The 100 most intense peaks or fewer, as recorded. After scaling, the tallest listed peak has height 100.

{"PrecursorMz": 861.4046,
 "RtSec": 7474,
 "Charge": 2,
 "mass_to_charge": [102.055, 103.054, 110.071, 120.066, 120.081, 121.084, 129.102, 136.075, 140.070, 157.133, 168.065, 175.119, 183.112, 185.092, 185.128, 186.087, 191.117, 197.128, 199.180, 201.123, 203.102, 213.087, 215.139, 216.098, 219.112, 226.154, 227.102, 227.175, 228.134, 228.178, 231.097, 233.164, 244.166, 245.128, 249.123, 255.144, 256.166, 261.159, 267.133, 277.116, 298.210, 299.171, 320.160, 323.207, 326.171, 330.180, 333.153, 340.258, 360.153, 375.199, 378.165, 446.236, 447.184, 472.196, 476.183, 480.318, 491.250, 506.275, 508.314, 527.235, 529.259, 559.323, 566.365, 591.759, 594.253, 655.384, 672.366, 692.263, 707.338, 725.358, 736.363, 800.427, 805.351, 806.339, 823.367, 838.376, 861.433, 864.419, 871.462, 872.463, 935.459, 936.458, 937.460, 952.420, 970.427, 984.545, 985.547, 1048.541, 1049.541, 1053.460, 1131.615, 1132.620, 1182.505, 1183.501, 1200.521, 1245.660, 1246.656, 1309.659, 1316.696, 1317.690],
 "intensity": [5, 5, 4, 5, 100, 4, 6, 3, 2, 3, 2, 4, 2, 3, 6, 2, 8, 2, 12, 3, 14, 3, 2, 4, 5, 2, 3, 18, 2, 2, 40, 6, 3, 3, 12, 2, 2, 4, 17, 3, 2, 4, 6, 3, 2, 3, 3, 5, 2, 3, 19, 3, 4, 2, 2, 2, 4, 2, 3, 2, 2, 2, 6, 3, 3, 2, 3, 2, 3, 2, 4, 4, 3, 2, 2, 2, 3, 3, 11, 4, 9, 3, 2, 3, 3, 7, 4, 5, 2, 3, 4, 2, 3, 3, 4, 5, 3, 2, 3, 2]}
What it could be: {"TEFLSFMNTELAAFT": "99%"}
PTMs: none; Formula: C79H116N16O25S; Precursor error: -4.2 ppm; Cleavages seen: 7 of 14; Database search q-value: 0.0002; Measured neutral mass: 1720.795 Da; Order taken from the database: T1-E2, S5-N8, T9-E10, L11-A13
Ions assigned:
* 120.066 = y1
* 267.133 = y2
* 231.097 = b2
* 378.165 = b3
* 491.250 = b4
* 970.427 = b8
* 1200.521 = b10
* 102.055 = y1-H2O
* 249.123 = y2-H2O
* 320.160 = y3-H2O
* 213.087 = b2-H2O
* 360.153 = b3-H2O
* 707.338 = b6-H2O
* 838.376 = b7-H2O
* 952.420 = b8-H2O
* 1053.460 = b9-H2O
* 1182.505 = b10-H2O
* 203.102 = a2
* 157.133 = int. LA-CO
* 183.112 = int. LS-H2O
* 185.128 = int. LA
* 191.117 = int. AF-CO
* 201.123 = int. LS
* 216.098 = int. NT
* 219.112 = int. AF
* 233.164 = int. FL-CO
* 256.166 = int. LAA
* 261.159 = int. FL
* 277.116 = int. EF
* 476.183 = int. MNTE
* 120.081 = Imm-F
* 121.084 = Imm-F iso1
* 1183.501 = b10-H2O iso1

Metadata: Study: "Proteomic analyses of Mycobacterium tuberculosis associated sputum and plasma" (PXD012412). Species listed for the study: Mycobacterium tuberculosis and Homo sapiens. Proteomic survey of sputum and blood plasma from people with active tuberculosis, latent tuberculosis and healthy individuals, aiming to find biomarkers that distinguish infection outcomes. Sample conditions: extract: FASP tryptic digest. Proteins were digested with trypsin. For these measurements the instrument was Q Exactive and fragmentation was done by HCD.